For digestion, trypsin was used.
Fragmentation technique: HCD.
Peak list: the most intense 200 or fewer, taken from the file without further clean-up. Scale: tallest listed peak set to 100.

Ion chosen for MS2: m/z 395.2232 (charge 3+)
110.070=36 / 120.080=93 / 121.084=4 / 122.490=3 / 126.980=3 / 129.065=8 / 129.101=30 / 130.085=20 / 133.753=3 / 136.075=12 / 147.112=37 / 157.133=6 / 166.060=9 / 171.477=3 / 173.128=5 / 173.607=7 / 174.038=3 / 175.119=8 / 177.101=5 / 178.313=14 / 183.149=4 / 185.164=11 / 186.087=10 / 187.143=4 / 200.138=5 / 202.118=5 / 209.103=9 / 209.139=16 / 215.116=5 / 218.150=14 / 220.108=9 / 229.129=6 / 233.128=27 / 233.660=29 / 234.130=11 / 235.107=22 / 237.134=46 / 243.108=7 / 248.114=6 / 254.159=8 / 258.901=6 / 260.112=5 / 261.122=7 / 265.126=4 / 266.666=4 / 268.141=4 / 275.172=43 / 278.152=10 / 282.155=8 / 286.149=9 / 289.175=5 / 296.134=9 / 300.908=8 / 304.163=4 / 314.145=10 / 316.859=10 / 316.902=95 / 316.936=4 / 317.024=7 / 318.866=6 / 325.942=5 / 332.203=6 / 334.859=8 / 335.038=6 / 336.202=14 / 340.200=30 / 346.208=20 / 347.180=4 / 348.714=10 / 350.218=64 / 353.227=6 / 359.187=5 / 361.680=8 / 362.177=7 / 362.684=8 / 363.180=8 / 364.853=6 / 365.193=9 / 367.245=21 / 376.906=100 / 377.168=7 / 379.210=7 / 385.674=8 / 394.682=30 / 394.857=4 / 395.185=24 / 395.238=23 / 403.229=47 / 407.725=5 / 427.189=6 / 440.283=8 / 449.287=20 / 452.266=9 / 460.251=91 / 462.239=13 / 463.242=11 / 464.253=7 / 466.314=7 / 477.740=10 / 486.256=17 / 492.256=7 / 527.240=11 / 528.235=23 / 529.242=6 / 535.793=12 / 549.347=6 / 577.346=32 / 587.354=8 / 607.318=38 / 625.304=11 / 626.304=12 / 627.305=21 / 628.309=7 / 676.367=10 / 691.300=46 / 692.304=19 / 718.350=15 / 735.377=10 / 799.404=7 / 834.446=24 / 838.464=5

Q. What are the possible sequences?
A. LVHVQFGGAGAK
P(correct): 99%
Other possibilities: none

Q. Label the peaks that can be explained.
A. 147.11 y(1)+; 218.15 y(2)+; 275.17 y(3)+; 346.21 y(4)+; 173.61 y(4)++; 403.23 y(5)+; 202.12 y(5)++; 460.25 y(6)+; 607.32 y(7)+; 304.16 y(7)++; 735.38 y(8)+; 834.45 y(9)+; 486.26 y(10)++; 535.79 y(11)++; 350.22 b(3)+; 449.29 b(4)+; 577.35 b(5)+; 289.18 b(5)++; 838.46 b(8)+; 129.10 y(1)-H2O+; 130.09 y(1)-NH3+; 200.14 y(2)-H2O+; 718.35 y(8)-NH3+; 477.74 y(10)-NH3++; 332.20 b(3)-H2O+; 185.16 a(2)+; 549.35 a(5)+; 129.07 internal-GA; 186.09 internal-GGA; 209.14 internal-VH-CO; 237.13 internal-VH; 243.11 internal-GGAG; 336.20 internal-VHV; 365.19 internal-HVQ; 110.07 imm(H); 120.08 imm(F); 121.08 imm(F) iso1

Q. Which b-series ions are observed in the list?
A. b3, b4, b5 and b8.

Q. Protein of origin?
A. SCP160 protein (Rt10032_c04g2043, A0A511KDK6, Rhodotorula toruloides), residues 693 to 704 (other genes whose proteins hold it: 1).

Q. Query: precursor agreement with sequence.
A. By calculation the m/z is 395.2243, which means an error of -2.7 ppm.